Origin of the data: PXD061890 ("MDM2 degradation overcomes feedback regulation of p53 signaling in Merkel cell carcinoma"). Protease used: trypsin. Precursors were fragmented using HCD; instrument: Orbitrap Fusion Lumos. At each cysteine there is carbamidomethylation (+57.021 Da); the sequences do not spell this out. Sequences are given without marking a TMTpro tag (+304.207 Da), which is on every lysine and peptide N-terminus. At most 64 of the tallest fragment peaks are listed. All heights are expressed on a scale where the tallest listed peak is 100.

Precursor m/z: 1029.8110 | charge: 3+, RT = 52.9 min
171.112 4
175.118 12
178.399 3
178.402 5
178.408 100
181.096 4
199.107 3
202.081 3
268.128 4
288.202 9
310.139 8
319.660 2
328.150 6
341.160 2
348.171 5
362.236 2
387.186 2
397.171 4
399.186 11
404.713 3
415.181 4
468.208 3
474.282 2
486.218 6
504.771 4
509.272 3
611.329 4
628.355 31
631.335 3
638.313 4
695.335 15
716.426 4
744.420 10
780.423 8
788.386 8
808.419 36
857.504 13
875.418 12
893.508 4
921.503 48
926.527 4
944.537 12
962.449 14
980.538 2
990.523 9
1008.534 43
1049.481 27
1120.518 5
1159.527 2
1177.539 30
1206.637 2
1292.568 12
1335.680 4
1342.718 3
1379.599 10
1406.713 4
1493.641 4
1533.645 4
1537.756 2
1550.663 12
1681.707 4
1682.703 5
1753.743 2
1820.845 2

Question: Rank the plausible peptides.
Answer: GM(ox)EGLISPTEAMGNSN(deam)GASSSCPGWLR
Chance of being right: 99%

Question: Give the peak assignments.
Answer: 171.112 = internal GL, 175.118 = y1+, 181.096 = internal PT-H2O, 199.107 = internal PT, 202.081 = internal NS, 288.202 = y2+, 310.139 = internal PTE-H2O, 328.150 = internal PTE, 341.160 = internal PGW, 362.236 = b1+, 399.186 = internal PTEA, 415.181 = internal SPTE, 474.282 = y3+, 509.272 = b2+, 611.329 = y5-NH3+, 628.355 = y5+, 631.335 = b4-CH4SO+, 638.313 = b3+, 695.335 = b4+, 744.420 = b5-CH4SO+, 780.423 = a5+, 788.386 = y6+, 808.419 = b5+, 857.504 = b6-CH4SO+, 875.418 = y7+, 893.508 = a6+, 921.503 = b6+, 944.537 = b7-CH4SO+, 962.449 = y8+, 980.538 = a7+, 990.523 = b7-H2O+, 1008.534 = b7+, 1049.481 = y9+, 1120.518 = y10+, 1159.527 = y11-H2O+, 1177.539 = y11+, 1206.637 = b9+, 1292.568 = y12+, 1335.680 = b10+, 1342.718 = b11-CH4SO+, 1379.599 = y13+, 1406.713 = b11+, 1493.641 = y14+, 1533.645 = y15-NH3+, 1537.756 = b12+, 1550.663 = y15+, 1681.707 = y16+, 1682.703 = y16+ isotope